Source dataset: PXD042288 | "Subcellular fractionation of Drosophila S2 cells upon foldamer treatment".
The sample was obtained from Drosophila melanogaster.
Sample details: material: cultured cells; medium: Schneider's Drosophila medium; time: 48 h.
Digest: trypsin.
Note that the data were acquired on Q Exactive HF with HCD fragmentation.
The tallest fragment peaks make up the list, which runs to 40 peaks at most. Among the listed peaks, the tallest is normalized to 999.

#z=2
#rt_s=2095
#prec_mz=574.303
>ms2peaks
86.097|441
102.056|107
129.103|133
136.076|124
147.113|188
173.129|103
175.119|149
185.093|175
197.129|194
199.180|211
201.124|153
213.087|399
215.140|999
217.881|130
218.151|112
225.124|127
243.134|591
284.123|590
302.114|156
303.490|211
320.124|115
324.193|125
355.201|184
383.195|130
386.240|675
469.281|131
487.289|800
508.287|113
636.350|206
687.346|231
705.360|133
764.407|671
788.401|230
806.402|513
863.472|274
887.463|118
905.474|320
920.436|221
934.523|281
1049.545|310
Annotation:
| m/z | ion |
|---|---|
| 147.113 | y1 |
| 218.151 | y2 |
| 386.240 | y4 |
| 487.289 | y5 |
| 705.360 | y6 |
| 806.402 | y7 |
| 905.474 | y8 |
| 243.134 | b2 |
| 129.103 | y1-H2O |
| 201.124 | y2-NH3 |
| 469.281 | y5-H2O |
| 687.346 | y6-H2O |
| 788.401 | y7-H2O |
| 887.463 | y8-H2O |
| 225.124 | b2-H2O |
| 324.193 | b3-H2O |
| 102.056 | a1 |
| 215.140 | a2 |
| 302.114 | int TW[+31.9898]-H2O |
| 320.124 | int TW[+31.9898] |
| 86.097 | imm L/I |
Rank 1: ELVTW[+31.9898]TPAAK
Assignment confidence: 90%
Modified residues: dioxidation on W5
Intensity explained: 58%
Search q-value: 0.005
Residues whose order the peaks leave open: E1-L2, P7-A8